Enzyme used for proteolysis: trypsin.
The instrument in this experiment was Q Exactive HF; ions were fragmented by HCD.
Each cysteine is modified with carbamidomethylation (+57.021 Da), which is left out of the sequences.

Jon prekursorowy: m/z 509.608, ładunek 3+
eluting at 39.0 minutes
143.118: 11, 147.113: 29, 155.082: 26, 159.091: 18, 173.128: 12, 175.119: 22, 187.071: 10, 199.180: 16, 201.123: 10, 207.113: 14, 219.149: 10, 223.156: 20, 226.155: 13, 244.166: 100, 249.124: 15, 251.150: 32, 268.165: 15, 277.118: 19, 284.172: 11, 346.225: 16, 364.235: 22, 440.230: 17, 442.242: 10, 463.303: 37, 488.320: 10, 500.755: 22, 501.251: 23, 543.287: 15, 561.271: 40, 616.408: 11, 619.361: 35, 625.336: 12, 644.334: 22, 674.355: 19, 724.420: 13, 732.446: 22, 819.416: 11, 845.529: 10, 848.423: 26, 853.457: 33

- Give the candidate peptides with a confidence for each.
  HILVFGGEIAMDPK
Probability correct: 99%

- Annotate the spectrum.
  147.11 = y(1)+, 187.07 = internal-GE, 223.16 = a(2)+, 226.16 = y(2)-H2O+, 244.17 = y(2)+, 251.15 = b(2)+, 346.23 = b(3)-H2O+, 364.24 = b(3)+, 463.30 = b(4)+, 561.27 = y(5)+, 674.36 = y(6)+, 724.42 = b(7)+, 853.46 = b(8)+